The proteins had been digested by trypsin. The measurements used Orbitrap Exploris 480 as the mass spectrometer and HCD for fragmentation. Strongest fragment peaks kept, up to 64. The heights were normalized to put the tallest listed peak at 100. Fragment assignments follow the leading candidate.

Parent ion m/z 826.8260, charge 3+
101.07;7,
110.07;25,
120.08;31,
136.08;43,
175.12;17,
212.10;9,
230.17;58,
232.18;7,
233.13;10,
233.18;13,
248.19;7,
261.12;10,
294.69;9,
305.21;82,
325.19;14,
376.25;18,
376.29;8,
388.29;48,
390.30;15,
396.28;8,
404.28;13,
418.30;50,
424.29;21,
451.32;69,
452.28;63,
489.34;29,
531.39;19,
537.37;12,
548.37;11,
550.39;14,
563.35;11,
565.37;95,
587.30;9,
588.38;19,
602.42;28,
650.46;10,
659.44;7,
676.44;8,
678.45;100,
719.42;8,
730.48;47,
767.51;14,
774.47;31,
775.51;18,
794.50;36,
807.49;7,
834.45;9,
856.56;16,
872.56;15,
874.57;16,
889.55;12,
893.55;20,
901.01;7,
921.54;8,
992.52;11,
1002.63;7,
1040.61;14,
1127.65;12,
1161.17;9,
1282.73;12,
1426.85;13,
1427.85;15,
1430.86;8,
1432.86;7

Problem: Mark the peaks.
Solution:
- 451.32: y1 +K(tmtpro)
- 565.37: y2 +N
- 678.45: y3 +L
- 807.49: y4 +E
- 418.30: b1 +(tmtpro)-L
- 531.39: b2 +L
- 659.44: b3 +Q
- 774.47: b4 +D
- 921.54: b5 +F
- 901.01: b10^2+
- 390.30: a1
- 893.55: a5
- 101.07: immonium Q
- 120.08: immonium F
- 305.21: cleaved tag

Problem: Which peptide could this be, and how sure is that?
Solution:
  (tmtpro)-LLQDFFNGK(tmtpro)ELNK(tmtpro) | 0.99

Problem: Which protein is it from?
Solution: Heat shock cognate 71 kDa protein (Hspa8, P63017), residues 349 to 361 (shared; other genes: 2).